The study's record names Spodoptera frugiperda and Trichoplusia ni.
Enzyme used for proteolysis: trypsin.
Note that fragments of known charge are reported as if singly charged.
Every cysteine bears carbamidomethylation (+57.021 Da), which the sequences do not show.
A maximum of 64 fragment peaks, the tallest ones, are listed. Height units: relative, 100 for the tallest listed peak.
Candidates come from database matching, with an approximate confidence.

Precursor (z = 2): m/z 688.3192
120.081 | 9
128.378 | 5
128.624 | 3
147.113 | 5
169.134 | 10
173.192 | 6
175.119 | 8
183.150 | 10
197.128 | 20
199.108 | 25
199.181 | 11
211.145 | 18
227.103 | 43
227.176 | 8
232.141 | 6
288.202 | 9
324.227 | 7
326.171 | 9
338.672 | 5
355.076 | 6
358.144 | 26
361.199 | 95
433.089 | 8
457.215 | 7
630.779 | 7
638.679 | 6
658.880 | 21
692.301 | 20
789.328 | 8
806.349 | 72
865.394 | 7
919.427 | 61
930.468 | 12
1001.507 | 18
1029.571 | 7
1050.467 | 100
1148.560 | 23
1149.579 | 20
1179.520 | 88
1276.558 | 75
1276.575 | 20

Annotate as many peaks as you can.
175.119 (y1); 361.199 (y2); 692.301 (y5); 806.349 (y6); 919.427 (y7); 1050.467 (y8); 1179.520 (y9); 1276.558 (y10); 197.128 (b2); 326.171 (b3); 457.215 (b4); 169.134 (a2); 199.108 (int. PE-28); 227.103 (int. PE); 358.144 (int. PEM)

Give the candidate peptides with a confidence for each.
VPEMLNSEDWR
How sure: 99%

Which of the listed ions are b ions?
b2, b3 and b4.

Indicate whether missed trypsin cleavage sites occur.
There are none.

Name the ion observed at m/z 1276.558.
What appears at m/z 1276.558 is y10, namely the last 10 residues (PEMLNSEDWR), charge 1+.